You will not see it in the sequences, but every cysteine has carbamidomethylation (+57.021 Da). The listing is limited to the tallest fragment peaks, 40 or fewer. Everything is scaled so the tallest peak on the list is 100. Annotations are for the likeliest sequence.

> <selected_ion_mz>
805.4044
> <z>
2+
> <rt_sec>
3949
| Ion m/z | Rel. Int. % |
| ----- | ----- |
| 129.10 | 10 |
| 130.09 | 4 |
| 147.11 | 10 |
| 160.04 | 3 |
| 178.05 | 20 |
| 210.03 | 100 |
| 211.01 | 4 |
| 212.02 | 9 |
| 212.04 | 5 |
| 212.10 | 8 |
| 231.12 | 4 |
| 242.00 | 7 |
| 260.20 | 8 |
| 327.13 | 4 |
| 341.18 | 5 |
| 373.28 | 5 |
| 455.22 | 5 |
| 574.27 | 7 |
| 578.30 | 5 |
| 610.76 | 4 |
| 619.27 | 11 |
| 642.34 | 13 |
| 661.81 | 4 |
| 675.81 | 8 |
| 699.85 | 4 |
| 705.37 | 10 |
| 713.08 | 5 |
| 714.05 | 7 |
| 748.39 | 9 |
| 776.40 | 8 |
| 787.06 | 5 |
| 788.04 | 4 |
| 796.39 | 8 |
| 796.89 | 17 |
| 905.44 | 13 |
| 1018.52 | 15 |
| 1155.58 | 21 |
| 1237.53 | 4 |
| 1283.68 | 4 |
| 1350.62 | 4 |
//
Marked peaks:
  129.10 y1-H2O
  130.09 y1-NH3
  147.11 y1
  212.10 b2
  260.20 y2
  327.13 b3
  341.18 internal-PDK
  373.28 y3
  455.22 b4
  574.27 b5-H2O
  578.30 y10++
  610.76 b11-NH3++
  619.27 b11++
  642.34 y11++
  675.81 b12++
  699.85 y12++
  705.37 b6
  748.39 y13++
  776.40 y7
  796.39 precursor-H2O++
  796.89 precursor-NH3++
  905.44 b8
  1018.52 y9
  1155.58 y10
  1237.53 b11
  1283.68 y11
  1350.62 b12
Interpretation: NPDKHLEAGCDLLK, probability 99%
Modified residues: only the fixed ones
Chemical formula: C68H112N20O23S
Calculated monoisotopic mass: 1608.7930 Da
Protein: Beta sliding clamp (dnaN, P0A990)
Observed mass: 1608.794 Da

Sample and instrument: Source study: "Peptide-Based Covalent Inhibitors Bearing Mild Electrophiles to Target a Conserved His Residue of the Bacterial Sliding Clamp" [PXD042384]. This sample is of Escherichia coli origin. Peptide-based targeted covalent inhibitors carrying mild electrophiles were designed to bind His175 of the Escherichia coli sliding clamp. Pull-down proteomics was used to test whether the chloroacetamide-based inhibitor engages the sliding clamp selectively in bacterial lysate. The digesting enzyme was trypsin. The peptides were measured on Q Exactive.